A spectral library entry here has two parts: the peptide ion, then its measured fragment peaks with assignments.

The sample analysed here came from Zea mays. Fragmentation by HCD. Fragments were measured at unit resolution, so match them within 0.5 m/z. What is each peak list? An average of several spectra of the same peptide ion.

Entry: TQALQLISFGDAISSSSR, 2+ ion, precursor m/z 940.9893
129.34: 8, 135.99: 8, 138.12: 7, 157.13: 6 "y1-H2O", 175.16: 6 "y1",
185.15: 6, 195.07: 7, 202.12: 5 "a2", 212.12: 5 "b2-H2O", 230.21: 38 "b2",
235.15: 5, 242.21: 9, 258.16: 6, 275.14: 6, 283.15: 6 "b3-H2O",
284.25: 5, 296.22: 4, 301.23: 45 "b3", 302.15: 5, 313.25: 15,
341.24: 5, 355.21: 7, 386.34: 6 "a4", 396.29: 5 "b4-H2O", 414.29: 13 "b4",
424.38: 5, 426.34: 8, 436.29: 7 "y4", 507.33: 5, 517.31: 5,
523.40: 18 "y5", 524.40: 7, 525.37: 8 "b5-NH3", 527.42: 5, 542.37: 9 "b5",
610.48: 4, 620.46: 5, 636.44: 6 "y6", 637.48: 10 "b6-H2O", 638.44: 8,
655.48: 12 "b6", 707.46: 34 "y7", 708.49: 7 "y7 iso1", 822.52: 6 "y8", 879.54: 33 "y9",
880.52: 8 "y9 iso1", 887.03: 9, 1026.58: 29 "y10", 1027.62: 9 "y10 iso1", 1095.57: 7 "y11-H2O",
1096.59: 5, 1113.63: 100 "y11", 1114.60: 31 "y11 iso1", 1115.60: 4, 1208.78: 5 "y12-H2O",
1226.69: 59 "y12", 1227.66: 24 "y12 iso1", 1339.77: 40 "y13", 1340.75: 18 "y13 iso1", 1450.83: 10 "y14-NH3",
1467.85: 25 "y14", 1468.95: 10 "y14 iso1", 1580.91: 7 "y15", 1651.97: 8 "y16"
Confidence: 0.99

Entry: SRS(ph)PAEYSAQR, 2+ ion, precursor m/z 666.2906
227.14: 7 "b2-NH3", 461.29: 5 "y4", 617.51: 100 "parent-H3PO4++", 624.37: 8 "y5", 753.41: 4 "y6",
904.47: 2 "y8-NH3", 921.51: 34 "y8", 990.56: 8 "y9-H3PO4", 991.54: 2 "y9-H3PO4 iso1", 1008.56: 3,
1059.55: 2 "b10-H3PO4"
Confidence: 0.90
Also possible: S(ph)RSPAEYSAQR (confidence 0.10)

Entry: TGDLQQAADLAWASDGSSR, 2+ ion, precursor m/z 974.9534
274.16: 79 "b3", 404.26: 12, 406.24: 94 "y4", 512.41: 10, 680.40: 21,
714.42: 21 "b7", 865.44: 100 "y8", 900.46: 18 "b9", 936.51: 84 "y9", 937.51: 27 "y9 iso1",
1049.57: 69 "y10", 1164.59: 73 "y11", 1165.65: 34 "y11 iso1", 1235.63: 99 "y12", 1236.64: 38 "y12 iso1",
1306.69: 99 "y13", 1418.80: 9, 1434.76: 57 "y14"
Confidence: 0.99